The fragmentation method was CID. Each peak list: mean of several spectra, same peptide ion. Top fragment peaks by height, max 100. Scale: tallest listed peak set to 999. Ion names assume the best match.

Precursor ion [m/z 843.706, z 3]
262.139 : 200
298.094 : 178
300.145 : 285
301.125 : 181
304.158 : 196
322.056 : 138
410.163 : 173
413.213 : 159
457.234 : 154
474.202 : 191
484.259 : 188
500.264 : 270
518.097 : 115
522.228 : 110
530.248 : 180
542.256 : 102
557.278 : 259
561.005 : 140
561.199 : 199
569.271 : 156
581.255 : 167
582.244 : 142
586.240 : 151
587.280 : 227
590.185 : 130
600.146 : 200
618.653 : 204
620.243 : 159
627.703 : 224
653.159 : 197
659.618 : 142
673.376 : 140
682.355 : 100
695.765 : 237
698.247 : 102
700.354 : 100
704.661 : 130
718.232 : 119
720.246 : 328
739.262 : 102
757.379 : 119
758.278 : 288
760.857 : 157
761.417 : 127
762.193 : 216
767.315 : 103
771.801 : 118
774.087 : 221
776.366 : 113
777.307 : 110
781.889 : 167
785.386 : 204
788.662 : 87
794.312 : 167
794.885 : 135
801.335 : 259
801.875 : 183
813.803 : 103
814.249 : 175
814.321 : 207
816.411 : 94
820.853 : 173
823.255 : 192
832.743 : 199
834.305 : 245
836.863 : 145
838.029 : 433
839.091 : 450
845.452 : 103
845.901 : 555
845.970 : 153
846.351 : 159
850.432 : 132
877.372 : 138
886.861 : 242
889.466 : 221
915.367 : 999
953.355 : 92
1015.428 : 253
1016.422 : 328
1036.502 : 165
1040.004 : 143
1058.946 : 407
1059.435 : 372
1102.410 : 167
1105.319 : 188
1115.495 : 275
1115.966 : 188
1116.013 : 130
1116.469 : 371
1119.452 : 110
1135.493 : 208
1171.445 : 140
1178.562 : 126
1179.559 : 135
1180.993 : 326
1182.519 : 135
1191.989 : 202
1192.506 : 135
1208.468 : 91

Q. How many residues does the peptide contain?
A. Residue count: 23.

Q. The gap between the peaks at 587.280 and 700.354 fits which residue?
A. Peak-to-peak difference 113.074; matches leucine or isoleucine (L/I), residue mass 113.084.

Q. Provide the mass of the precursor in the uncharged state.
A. 2528.096 Da, found by subtracting 1.00728 from the m/z and multiplying the difference by 3.

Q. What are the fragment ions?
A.
262.139,y2
300.145,b3
413.213,b4
500.264,b5
569.271,b6-H2O
587.280,b6
620.243,y5
682.355,b7-H2O
700.354,b7
757.379,b8
794.312,y13++
838.029,prec-NH3+++
877.372,y7
886.861,y15++
915.367,y16++
1015.428,y18++
1058.946,y19++
1059.435,y19++ iso1
1115.495,y20++
1116.013,y20++ iso1
1180.993,y21++
1191.989,b22++
1192.506,b22++ iso1

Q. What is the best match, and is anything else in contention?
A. PAMLSSLGGQGEEEHEEKDNEDK
Conf.: secure, 99%